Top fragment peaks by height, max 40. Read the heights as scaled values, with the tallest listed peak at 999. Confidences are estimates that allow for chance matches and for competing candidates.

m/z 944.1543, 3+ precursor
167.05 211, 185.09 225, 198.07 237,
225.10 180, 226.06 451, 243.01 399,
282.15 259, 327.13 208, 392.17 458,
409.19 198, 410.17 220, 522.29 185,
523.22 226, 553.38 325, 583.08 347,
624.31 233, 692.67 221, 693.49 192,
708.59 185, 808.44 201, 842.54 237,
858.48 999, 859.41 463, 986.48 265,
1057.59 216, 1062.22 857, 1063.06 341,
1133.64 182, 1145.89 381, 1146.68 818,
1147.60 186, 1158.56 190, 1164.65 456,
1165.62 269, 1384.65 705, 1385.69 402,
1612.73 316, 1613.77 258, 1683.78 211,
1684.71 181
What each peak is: y_1+ +R[+10.0083] 185.09; y_2+ +P 282.15; y_3++ +L 198.07; y_5+ +GT 553.38; y_6+ +A 624.31; y_8+ +PH 858.48; y_9+ +Q 986.48; y_10+ +A 1057.59; y_11+ +T 1158.56; y_13+ +PE 1384.65; y_13++ 692.67; y_16+ +GGN 1612.73; y_17+ +A 1683.78; y_17++ 842.54; y_21++ 1062.22; y_21+++ 708.59; y_23++ +PA 1145.89; b_2+ +QN 243.01; y_1-H2O+ 167.05; b_2-H2O+ 225.10; b_2-NH3+ 226.06; b_4-H2O+ 409.19; b_4-NH3+ 410.17; b_5-H2O+ 522.29; b_5-NH3+ 523.22; y_8+ isotope 859.41; y_13+ isotope 1385.69; y_16+ isotope 1613.77; y_17+ isotope 1684.71
Ranking:
- QNPSLPAPQTLAGGNPETAQPHAGTLPR[+10.0083] - 99%
Molecular formula: C115[13C]6H194N34[15N]4O40
Calculated monoisotopic mass: 2829.4397 Da
Error: +0.5 ppm
Backbone bonds with an ion: 15 of 27
Source protein: Rho GTPase-activating protein 17 (ARHGAP17, Q68EM7)
Residues: 769-796
Taxon: Homo sapiens
Measured neutral mass: 2829.441 Da
Order taken from the database: Q1-N2, P3-L5, P6-A7, P8-L11, G13-N15, P16-E17, P21-H22, G24-T25

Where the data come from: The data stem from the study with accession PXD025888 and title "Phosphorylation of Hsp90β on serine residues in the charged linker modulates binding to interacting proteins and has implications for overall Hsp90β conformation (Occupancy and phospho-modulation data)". The sample analysed here came from Homo sapiens. Source instrument: Orbitrap Fusion. Fragment tolerance: 0.5 m/z.